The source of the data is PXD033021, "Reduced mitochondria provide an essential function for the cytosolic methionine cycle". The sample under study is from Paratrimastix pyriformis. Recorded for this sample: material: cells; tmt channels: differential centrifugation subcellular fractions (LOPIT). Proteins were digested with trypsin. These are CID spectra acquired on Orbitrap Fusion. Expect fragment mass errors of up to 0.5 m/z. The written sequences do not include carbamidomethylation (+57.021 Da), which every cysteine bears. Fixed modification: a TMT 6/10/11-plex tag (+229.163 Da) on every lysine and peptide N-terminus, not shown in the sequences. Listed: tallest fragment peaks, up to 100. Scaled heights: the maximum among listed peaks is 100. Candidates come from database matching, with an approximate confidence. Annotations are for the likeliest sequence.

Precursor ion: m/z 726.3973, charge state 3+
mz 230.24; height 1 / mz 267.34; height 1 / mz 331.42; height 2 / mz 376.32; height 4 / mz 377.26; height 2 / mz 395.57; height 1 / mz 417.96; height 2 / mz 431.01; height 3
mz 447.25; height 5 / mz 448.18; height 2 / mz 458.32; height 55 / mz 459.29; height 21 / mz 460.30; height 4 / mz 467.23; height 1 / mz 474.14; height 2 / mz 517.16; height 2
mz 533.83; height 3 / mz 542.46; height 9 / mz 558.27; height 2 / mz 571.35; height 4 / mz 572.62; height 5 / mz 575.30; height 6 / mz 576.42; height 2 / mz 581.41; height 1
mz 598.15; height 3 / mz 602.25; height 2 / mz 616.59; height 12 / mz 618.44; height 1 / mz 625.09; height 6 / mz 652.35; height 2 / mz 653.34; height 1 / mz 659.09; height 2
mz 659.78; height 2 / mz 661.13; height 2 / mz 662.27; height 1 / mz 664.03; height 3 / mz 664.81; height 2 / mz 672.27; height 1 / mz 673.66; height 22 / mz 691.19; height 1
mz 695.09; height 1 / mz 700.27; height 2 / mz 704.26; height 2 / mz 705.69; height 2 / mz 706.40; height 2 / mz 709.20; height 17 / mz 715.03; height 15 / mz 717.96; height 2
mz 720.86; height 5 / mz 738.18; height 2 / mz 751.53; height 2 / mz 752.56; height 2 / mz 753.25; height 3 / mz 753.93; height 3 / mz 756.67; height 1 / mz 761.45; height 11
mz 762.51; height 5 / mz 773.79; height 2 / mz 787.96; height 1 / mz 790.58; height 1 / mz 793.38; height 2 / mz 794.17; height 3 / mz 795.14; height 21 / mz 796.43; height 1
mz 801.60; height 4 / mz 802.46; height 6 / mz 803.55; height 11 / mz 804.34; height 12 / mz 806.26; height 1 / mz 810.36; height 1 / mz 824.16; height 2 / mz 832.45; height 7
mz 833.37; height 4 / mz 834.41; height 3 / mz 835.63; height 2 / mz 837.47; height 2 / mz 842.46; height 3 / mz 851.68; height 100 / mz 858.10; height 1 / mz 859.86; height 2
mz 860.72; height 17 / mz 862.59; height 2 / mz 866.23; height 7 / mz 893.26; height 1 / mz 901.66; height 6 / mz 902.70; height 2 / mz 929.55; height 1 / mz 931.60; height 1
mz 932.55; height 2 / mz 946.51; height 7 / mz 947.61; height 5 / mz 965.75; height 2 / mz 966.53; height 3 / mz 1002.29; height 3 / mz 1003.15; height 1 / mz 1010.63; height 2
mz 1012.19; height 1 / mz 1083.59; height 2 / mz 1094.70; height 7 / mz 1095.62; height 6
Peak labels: {"376.32": "y1", "447.25": "y2", "542.46": "y8++", "575.30": "y3", "576.42": "y3 isotope", "616.59": "b9++", "652.35": "b4", "673.66": "b10++", "709.20": "b11++", "751.53": "b5", "761.45": "y5", "762.51": "y5 isotope", "832.45": "y6", "833.37": "y6 isotope", "946.51": "y7", "1094.70": "b8", "1095.62": "b8 isotope"}
Interpretation: FGFAVTIQ[Deamidated]HNAGEQAK [95%]
Chemical formula: C93[13C]8H155N23[15N]2O28 | Monoisotopic mass: 2176.1682 Da | Explained intensity: 23% | Backbone bonds with an ion: 9 of 15 | Source protein: NAD(P) transhydrogenase, mitochondrial (PAPYR_8461, B0F474) | Residues: 563-578 | Taxon: Paratrimastix pyriformis | Order not fixed by the main ion series: F1-A4, T6-Q8, G12-E13